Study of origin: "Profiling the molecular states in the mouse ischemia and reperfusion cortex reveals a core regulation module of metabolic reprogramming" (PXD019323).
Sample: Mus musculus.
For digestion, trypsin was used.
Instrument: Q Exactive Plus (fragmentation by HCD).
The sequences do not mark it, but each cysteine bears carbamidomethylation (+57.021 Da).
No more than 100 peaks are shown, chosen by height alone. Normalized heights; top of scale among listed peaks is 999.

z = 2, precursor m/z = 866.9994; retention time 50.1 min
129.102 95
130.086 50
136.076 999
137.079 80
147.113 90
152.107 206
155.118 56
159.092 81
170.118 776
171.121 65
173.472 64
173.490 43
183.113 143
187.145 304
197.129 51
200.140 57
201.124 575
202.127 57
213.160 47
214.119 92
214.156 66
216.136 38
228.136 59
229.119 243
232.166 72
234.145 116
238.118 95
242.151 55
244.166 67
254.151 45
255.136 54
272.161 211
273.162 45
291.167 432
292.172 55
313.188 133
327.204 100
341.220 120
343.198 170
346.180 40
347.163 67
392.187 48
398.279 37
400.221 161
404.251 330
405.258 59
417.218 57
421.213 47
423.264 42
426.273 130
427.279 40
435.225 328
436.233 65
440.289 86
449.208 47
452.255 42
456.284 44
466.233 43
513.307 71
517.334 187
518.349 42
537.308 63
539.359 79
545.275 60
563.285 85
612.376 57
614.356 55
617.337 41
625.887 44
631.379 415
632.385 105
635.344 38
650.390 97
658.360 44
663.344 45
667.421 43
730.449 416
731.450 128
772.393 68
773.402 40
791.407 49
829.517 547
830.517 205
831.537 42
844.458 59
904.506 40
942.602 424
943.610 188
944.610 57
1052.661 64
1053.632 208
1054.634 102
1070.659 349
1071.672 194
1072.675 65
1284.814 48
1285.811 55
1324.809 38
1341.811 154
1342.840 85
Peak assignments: 147.11 y1 +K, 234.15 y2 +S, 291.17 y3 +G, 404.25 y4 +L, 517.33 y5 +L, 631.38 y6 +N, 730.45 y7 +V, 829.52 y8 +V, 942.60 y9 +I, 1070.66 y10 +Q, 1341.81 y12 +GK(hib), 229.12 b2 +DL, 392.19 b3 +Y, 449.21 b4 +G, 129.10 y1-H2O, 130.09 y1-NH3, 216.14 y2-H2O, 614.36 y6-NH3, 1053.63 y10-NH3, 201.12 a2, 421.21 a4, 200.14 NL-CO internal, 213.16 IV internal, 214.12 VN internal, 214.16 QI-CO internal, 228.14 NL internal, 242.15 QI internal, 244.17 GK(hib)-CO internal, 272.16 GK(hib) internal, 313.19 VVN internal, 327.20 VNL internal, 341.22 QIV internal, 343.20 K(hib)Q internal, 400.22 GK(hib)Q internal, 426.27 IVVN internal, 435.23 YGK(hib) internal, 440.29 QIVV internal, 456.28 K(hib)QI internal, 513.31 GK(hib)QI internal, 563.29 YGK(hib)Q internal, 136.08 immonium Y, 137.08 immonium Y 13C, 202.13 a2 13C, 273.16 GK(hib) internal 13C, 292.17 y3 13C, 405.26 y4 13C, 427.28 IVVN internal 13C, 632.39 y6 13C, 731.45 y7 13C, 830.52 y8 13C, 943.61 y9 13C, 944.61 y9 13C2, 1054.63 y10-NH3 13C, 1071.67 y10 13C, 1072.68 y10 13C2
Call: DLYGK(hib)QIVVNLLGSK
Posterior probability: 90%
Modifications: hydroxyisobutyrylation on K5 | Monoisotopic mass: 1731.9771 Da | Precursor mass error: +4.1 ppm | Explained intensity: 72% | Protein: Synaptojanin-1 (Synj1, Q8CHC4) | Location: 291-305 | Neutral mass: 1731.984 Da | Residues the ladder does not order: D1-L2